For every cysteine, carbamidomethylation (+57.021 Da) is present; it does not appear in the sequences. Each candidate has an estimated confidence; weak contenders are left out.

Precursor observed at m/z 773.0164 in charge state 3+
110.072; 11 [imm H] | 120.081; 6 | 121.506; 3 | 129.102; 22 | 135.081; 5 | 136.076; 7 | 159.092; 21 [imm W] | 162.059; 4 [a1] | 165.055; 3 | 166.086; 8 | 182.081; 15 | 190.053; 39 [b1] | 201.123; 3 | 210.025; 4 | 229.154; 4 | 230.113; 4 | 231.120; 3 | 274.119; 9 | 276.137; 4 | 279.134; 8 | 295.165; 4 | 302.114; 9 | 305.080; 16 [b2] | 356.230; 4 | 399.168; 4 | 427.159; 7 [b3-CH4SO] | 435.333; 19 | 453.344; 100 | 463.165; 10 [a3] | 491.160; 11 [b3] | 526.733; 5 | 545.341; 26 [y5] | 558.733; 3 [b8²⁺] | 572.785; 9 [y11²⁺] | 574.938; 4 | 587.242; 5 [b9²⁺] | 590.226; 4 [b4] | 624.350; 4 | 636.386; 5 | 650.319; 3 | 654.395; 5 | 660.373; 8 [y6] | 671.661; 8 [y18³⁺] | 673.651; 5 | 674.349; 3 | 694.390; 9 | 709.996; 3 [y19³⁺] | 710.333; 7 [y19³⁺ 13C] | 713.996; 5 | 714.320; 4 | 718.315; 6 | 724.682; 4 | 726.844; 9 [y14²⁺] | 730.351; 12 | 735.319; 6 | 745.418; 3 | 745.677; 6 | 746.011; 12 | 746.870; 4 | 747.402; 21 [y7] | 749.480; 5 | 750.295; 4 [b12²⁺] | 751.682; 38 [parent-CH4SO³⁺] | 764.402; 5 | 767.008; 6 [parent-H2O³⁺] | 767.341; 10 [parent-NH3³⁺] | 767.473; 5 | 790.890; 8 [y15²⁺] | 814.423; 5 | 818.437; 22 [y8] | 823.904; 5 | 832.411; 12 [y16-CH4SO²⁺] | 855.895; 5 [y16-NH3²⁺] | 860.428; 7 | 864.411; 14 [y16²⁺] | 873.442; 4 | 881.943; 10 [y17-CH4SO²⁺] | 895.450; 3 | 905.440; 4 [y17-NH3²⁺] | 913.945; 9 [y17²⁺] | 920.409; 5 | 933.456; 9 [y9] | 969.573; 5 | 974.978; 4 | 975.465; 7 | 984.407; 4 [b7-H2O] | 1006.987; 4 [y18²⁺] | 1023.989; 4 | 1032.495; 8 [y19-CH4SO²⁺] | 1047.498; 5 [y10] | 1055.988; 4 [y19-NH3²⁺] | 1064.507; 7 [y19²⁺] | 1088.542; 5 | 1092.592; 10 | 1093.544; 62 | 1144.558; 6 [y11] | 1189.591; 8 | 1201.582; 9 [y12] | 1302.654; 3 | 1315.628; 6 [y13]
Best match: [Acetyl]-M[Oxidation]DWVM[Oxidation]KHNGPNDASDGTVRL
Chance of being right: 0.99
Modifications: acetylation on the N-terminus, oxidation on M1 and oxidation on M5
Formula: C96H149N29O34S2
Monoisotopic mass: 2316.0263 Da
Precursor mass error: +0.5 ppm
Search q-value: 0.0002
From protein: Heterogeneous nuclear ribonucleoprotein H3 (HNRNPH3, P31942)
Location: 1-20
Species: Homo sapiens
Order taken from the database: G16-L20

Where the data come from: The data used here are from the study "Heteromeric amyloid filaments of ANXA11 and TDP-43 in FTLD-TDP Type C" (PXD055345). Sample source (organism): Homo sapiens. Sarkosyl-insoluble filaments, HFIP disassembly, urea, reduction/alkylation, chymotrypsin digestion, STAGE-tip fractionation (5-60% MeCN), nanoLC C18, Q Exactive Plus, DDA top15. Recorded for this sample: material: prefrontal cortex, sarkosyl-insoluble filament extract; clinical group: FTLD-TDP type C; extract: sarkosyl-insoluble, chymotrypsin digest; fraction: 3. Proteins were subjected to digestion with chymotrypsin. The spectra come from Q Exactive Plus, and fragmentation was by HCD.